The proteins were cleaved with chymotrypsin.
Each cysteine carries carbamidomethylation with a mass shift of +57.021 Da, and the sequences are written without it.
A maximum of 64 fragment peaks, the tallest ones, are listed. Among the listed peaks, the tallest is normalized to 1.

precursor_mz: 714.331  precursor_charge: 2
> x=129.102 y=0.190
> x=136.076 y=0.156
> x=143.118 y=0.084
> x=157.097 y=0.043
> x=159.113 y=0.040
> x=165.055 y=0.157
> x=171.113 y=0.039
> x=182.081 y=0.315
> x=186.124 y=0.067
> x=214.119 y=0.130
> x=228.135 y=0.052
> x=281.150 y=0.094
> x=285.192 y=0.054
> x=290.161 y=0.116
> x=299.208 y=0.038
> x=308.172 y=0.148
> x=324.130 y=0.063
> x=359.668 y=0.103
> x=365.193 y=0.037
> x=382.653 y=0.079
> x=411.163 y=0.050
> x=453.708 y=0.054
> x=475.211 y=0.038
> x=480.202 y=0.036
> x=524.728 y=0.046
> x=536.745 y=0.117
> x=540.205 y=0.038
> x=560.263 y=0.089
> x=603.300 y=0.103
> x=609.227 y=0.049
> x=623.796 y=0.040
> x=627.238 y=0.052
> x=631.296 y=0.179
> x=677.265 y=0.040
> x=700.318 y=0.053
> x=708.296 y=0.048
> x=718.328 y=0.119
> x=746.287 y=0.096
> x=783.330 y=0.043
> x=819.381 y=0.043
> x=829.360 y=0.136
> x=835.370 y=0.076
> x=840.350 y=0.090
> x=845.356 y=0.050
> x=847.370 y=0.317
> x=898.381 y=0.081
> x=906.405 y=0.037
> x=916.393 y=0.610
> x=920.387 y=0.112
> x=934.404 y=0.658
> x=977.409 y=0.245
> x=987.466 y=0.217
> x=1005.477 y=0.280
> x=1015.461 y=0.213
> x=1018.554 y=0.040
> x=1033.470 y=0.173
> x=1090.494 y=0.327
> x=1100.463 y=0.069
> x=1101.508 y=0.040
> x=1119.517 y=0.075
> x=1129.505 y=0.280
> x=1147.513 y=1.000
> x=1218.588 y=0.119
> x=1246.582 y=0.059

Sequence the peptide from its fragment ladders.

A precursor at m/z 714.331 with charge 2+ means a neutral mass of 1426.647 Da.

b series, read from the N-terminus, starting from a proton (1.007):
b2 171.113: +170.106 = a gap (could be A + V, or G + L/I, in either order)
b3 308.172: +137.059 = H
b4 365.193: +57.021 = G
b6 631.296: +266.103 = a gap (could be E + H, in either order)
b7 718.328: +87.032 = S
b8 847.370: +129.042 = E
b9 934.404: +87.034 = S
b10 1033.470: +99.066 = V
b11 1090.494: +57.024 = G
b12 1147.513: +57.019 = G
b13 1246.582: +99.069 = V
(MH+ - H2O) less the final b ion: 163.06 = Y

Combined: [170.106]HG[266.103]SESVGGVY. These steps give only the mass of each gap.

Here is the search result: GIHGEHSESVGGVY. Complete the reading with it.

170.106: GI, 170.106 by calculation
266.103: EH, 266.102 by calculation
Whole peptide: calculated 1426.648 Da, measured 1426.647.

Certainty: 99%
What each peak is:
| m/z | ion |
|---|---|
| 129.102 | int(VG-CO) |
| 136.076 | imm Y |
| 143.118 | a2 |
| 157.097 | int(VG) |
| 171.113 | b2 |
| 182.081 | y1 |
| 214.119 | int(VGG) |
| 281.150 | y2 |
| 290.161 | b3-H2O |
| 308.172 | b3 |
| 324.130 | int(HGE) |
| 359.668 | b7++ |
| 365.193 | b4 |
| 411.163 | int(GEHS) |
| 536.745 | b11-H2O++ |
| 603.300 | a6 |
| 623.796 | b13++ |
| 631.296 | b6 |
| 700.318 | b7-H2O |
| 718.328 | b7 |
| 819.381 | a8 |
| 829.360 | b8-H2O |
| 847.370 | b8 |
| 906.405 | a9 |
| 916.393 | b9-H2O |
| 934.404 | b9 |
| 1005.477 | a10 |
| 1015.461 | b10-H2O |
| 1033.470 | b10 |
| 1090.494 | b11 |
| 1119.517 | a12 |
| 1129.505 | b12-H2O |
| 1147.513 | b12 |
| 1218.588 | a13 |
| 1246.582 | b13 |